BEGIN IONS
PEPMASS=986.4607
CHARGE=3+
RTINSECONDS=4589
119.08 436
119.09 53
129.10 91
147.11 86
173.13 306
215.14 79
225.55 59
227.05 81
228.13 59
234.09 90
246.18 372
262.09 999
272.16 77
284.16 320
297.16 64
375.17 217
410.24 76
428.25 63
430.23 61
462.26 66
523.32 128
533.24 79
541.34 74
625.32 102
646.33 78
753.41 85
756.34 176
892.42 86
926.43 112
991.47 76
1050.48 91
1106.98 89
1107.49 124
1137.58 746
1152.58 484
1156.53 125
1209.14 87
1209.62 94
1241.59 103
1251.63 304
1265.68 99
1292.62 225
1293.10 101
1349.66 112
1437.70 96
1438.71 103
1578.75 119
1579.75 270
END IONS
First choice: TC[+57.0215]ITGIVNGMDTQEWNPATDKYTDVK
Match confidence: almost certain
PTMs: carbamidomethylation on C2; Chemical formula: C126H197N33O45S2; Monoisotopic mass: 2956.3583 Da; Mass error: +0.7 ppm; Share of listed intensity explained: 50%; Precursor neutral mass: 2956.360 Da; Order not fixed by the main ion series: T1-C2, N8-E14, P17-D20, T23-D24
What each peak is:
129.10 y1-18
147.11 y1
215.14 internal IT
234.09 a2
246.18 y2
262.09 b2
272.16 internal ITG
375.17 b3
462.26 y4
533.24 b5
625.32 y5
646.33 b6
753.41 y6
1106.98 y19(2+)
1137.58 y10
1156.53 y20(2+)
1241.59 y22(2+)
1251.63 y11
1437.70 y12
1438.71 y12 isotope

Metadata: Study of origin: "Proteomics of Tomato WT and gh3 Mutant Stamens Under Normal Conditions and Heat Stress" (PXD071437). Organism: Solanum lycopersicum. Experimental condition: strain: Micro-Tom; material: stamens from 10 mm floral buds. Proteins were digested with trypsin. Run on Q Exactive.